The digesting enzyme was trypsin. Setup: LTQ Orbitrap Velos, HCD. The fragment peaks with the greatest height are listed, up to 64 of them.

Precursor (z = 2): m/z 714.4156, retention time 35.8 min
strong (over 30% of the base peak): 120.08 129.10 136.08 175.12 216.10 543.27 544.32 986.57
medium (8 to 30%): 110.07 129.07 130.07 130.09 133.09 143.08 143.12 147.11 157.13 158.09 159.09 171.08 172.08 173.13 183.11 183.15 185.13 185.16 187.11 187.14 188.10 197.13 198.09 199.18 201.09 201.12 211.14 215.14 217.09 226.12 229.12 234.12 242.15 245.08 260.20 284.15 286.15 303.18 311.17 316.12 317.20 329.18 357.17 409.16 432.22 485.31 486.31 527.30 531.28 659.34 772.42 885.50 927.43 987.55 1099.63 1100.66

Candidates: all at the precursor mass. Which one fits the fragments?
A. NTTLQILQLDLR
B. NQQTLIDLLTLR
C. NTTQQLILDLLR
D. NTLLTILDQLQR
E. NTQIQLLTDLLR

D, peptide NTLLTILDQLQR. Looking at matched b and y ions, we get 2 for A, 1 for B, 2 for C, 10 for D and 2 for E.

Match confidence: near certain, 99%
Fragment ions:
  175.12 y1
  544.32 y4
  216.10 b2
  986.57 y8
  772.42 y6
  311.17 b3-H2O
  1099.63 y9
  329.18 b3
  198.09 b2-H2O
  188.10 a2
  885.50 y7
  659.34 y5
  158.09 y1-NH3
  527.30 y4-NH3
  357.17 LDQ internal
  286.15 y2-NH3
  303.18 y2